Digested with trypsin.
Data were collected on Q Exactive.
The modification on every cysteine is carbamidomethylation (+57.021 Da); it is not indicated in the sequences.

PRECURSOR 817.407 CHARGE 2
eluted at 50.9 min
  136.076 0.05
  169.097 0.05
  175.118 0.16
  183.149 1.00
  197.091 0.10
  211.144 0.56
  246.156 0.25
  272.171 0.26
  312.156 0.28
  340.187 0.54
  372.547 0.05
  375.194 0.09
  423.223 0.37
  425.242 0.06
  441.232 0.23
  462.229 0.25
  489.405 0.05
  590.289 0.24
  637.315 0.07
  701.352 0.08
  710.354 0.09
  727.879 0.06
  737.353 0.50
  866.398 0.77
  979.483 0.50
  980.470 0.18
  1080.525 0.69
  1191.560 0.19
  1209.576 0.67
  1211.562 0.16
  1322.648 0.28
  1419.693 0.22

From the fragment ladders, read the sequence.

Precursor m/z 817.407 at 2+ works out to 1632.799 Da neutral mass.

The y series goes from the C-terminus, and its starting value is water plus a proton (19.018):
y1 175.118: +156.100 = R
y2 246.156: +71.038 = A
y3 375.194: +129.038 = E
y4 462.229: +87.035 = S
y5 590.289: +128.060 = Q
y6 737.353: +147.064 = F
y7 866.398: +129.045 = E
y8 979.483: +113.085 = L/I
y9 1080.525: +101.042 = T
y10 1209.576: +129.051 = E
y11 1322.648: +113.072 = L/I
y12 1419.693: +97.045 = P
Delta mass, final y ion to intact peptide (MH+): 214.11 = possibly D + V, or L/I + T (order not shown)

b ions, from the N-terminus, starting at a proton (1.007):
b? 312.156: +311.149 = residues left unassigned
b? 425.242: +113.086 = L/I

Together the steps give {214.11}PLETLEFQSEAR, with each open stretch written as its mass. Any L could be I.

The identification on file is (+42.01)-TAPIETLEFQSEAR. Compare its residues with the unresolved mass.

(+42.01)-TA accounts for the 214.11 gap (calc. 214.095).
The peptide's calculated mass is 1632.800 Da.

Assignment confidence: near certain
Peak annotations: 175.118 = y1, 246.156 = y2, 375.194 = y3, 462.229 = y4, 590.289 = y5, 737.353 = y6, 866.398 = y7, 979.483 = y8, 1080.525 = y9, 1209.576 = y10, 1322.648 = y11, 1419.693 = y12, 710.354 = y12^2, 312.156 = b3, 425.242 = b4, 1191.560 = y10-H2O, 701.352 = y12-H2O^2, 197.091 = b2-H2O, 637.315 = b6-H2O, 169.097 = internal AP, 183.149 = internal PI-CO, 211.144 = internal PI, 340.187 = internal PIE, 441.232 = internal PIET